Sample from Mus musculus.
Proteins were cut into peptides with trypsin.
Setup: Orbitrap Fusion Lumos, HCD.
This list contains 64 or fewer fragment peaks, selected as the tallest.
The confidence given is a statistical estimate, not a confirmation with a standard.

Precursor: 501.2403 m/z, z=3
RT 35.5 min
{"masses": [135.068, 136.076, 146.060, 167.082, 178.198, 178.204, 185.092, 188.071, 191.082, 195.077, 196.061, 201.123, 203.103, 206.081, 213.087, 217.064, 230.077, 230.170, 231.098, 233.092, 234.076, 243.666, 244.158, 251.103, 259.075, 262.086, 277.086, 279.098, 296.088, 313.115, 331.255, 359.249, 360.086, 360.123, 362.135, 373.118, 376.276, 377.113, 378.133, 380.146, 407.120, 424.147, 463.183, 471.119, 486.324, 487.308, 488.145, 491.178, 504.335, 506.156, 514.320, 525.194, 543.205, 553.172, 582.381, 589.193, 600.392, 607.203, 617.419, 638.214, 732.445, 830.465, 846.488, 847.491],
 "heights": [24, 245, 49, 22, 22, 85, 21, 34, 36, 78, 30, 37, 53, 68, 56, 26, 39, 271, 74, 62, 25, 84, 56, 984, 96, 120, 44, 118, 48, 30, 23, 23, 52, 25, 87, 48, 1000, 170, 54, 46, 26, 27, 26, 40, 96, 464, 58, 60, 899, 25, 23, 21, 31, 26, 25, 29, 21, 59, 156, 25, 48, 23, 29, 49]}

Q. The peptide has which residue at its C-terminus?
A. Lysine, K.

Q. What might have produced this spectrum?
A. DYTEM[Oxidation]NDLQK[TMT6plex]
Chance of being right: 0.99
Could also be: none

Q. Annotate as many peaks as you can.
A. 376.28 is y1+; 251.10 is a2+; 504.34 is y2+; 487.31 is y2-NH3+; 230.17 is intact tag; 136.08 is immonium Y; 377.11 is internal M[Oxidation]ND; 617.42 is y3+; 262.09 is internal M[Oxidation]N; 279.10 is b2+; 486.32 is y2-H2O+; 259.08 is internal EM[Oxidation]-H2O; 362.14 is b3-H2O+; 231.10 is internal TE; 491.18 is b4-H2O+; 213.09 is internal TE-H2O; 244.16 is y2-NH3++; 378.13 is internal TEM[Oxidation]; 203.10 is internal TE-CO; 732.45 is y4+; 380.15 is b3+; 277.09 is internal EM[Oxidation]; 230.08 is internal ND; 846.49 is y5+; 506.16 is internal EM[Oxidation]ND; 360.12 is internal TEM[Oxidation]-H2O; 638.21 is b5-H2O+; 359.25 is y1-NH3+; 600.39 is y3-NH3+